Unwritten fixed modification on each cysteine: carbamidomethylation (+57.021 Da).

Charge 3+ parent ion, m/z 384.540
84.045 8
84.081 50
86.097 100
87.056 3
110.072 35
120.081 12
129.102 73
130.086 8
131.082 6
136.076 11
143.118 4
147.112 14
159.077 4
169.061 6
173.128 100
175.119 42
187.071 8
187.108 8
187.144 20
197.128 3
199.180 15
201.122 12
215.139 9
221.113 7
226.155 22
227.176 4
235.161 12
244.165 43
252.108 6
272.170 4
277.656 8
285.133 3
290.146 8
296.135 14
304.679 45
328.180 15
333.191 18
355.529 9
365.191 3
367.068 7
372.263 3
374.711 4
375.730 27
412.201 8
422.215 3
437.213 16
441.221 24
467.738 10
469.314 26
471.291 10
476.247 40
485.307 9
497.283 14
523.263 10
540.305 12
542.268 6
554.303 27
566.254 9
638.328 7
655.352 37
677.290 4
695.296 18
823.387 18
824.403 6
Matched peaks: imm(E-H2O) at 84.045, imm(K-NH3) at 84.081, imm(L/I) at 86.097, imm(F) at 120.081, a2 at 173.128, y1 at 175.119, b2 at 201.122, y2 at 290.146, y8+++ at 355.529, y6++ at 412.201, y3 at 437.213, y7-NH3++ at 467.738, y7++ at 476.247, y4 at 566.254, y5-H2O at 677.290, y5 at 695.296, y6 at 823.387
Top hit: SLKKEEFDR
P(correct): 0.99
Runners-up: nothing close
PTMs: none
Formula: C50H82N14O17
Calculated monoisotopic mass: 1150.5982 Da
Cleavages seen: 8 of 8
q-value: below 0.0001
From protein: Uncharacterized protein (A0A7M7TCT7)
Protein positions: 324-332
Species: Nasonia vitripennis
Order taken from the database: none

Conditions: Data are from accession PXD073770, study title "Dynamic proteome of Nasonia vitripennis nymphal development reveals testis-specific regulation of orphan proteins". Taxon: Nasonia vitripennis. The digest was prepared with trypsin. MS/MS acquired on Q Exactive HF.